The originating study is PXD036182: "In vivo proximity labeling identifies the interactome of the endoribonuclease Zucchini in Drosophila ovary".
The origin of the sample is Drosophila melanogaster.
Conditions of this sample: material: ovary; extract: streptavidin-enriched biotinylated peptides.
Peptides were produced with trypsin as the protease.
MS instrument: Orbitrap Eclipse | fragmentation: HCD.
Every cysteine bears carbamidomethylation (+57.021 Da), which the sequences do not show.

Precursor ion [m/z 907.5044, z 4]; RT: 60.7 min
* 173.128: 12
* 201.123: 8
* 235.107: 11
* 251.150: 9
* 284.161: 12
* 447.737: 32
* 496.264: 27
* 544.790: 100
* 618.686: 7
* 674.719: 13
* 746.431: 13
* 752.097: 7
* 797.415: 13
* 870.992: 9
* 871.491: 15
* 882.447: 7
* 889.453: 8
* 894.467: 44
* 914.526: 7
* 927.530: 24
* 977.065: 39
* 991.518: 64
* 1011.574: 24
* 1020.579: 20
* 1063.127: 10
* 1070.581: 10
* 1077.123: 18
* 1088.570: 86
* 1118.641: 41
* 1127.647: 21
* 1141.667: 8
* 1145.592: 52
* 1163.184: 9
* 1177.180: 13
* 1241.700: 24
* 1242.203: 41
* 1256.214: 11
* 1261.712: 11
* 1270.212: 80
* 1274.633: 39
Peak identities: 797.415 y7 | 894.467 y8 | 447.737 y8++ | 991.518 y9 | 496.264 y9++ | 1088.570 y10 | 544.790 y10++ | 1145.592 y11 | 1274.633 y12 | 870.992 b15++ | 927.530 b16++ | 618.686 b16+++ | 977.065 b17++ | 1020.579 b18++ | 1077.123 b19++ | 1127.647 b20++ | 752.097 b20+++ | 1177.180 b21++ | 1241.700 b22++ | 1270.212 b23++ | 1011.574 b18-H2O++ | 1118.641 b20-H2O++ | 173.128 SL-CO internal | 201.123 SL internal | 871.491 b15++ iso1 | 1242.203 b22++ iso1
Sequence: EEKRVLGFVLLRGENIVSLTVEGPPPPEEGLPR
Chance of being right: 90%
Modifications: none
Elemental formula: C163H268N44O49
Monoisotopic mass: 3625.9832 Da
Matched intensity: 86%
Bonds covered: 12 of 32
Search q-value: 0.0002
Protein's organism: Drosophila melanogaster
Precursor neutral mass: 3625.988 Da